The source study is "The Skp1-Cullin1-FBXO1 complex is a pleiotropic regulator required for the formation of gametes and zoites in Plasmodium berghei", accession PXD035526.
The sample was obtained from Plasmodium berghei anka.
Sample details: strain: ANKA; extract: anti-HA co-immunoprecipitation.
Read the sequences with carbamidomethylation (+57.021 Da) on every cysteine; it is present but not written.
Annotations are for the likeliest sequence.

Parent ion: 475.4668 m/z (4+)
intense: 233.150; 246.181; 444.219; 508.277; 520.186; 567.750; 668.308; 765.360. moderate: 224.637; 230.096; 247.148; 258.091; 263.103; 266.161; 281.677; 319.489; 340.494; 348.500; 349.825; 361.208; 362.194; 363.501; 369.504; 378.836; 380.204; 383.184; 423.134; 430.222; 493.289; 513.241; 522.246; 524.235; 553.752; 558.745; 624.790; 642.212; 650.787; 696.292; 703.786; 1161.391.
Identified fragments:
246.18  y2 +VK
361.21  y3 +D
508.28  y4 +F
668.31  y5 +C
765.36  y6 +P
383.18  y6(2+)
703.79  y11(2+)
266.16  b2 +HK
380.20  b3 +N
493.29  b4 +I
247.15  b4(2+)
444.22  b7(2+) +PCH
524.24  b8(2+) +C
349.83  b8(3+)
567.75  b9(2+) +S
378.84  b9(3+)
696.29  b11(2+) +PC
362.19  b3-18
558.75  b9-18(2+)
230.10  internal-PC-28
258.09  internal-PC
263.10  internal-FD
423.13  internal-CFD
520.19  internal-PCFD
642.21  internal-PCHCS
Rank 1: HKNIPCHCSPCFDVK - high
Precursor mass error: -0.3 ppm | Bonds covered: 10 of 14 | Order not fixed by the main ion series: H1-K2, P5-H7, V14-K15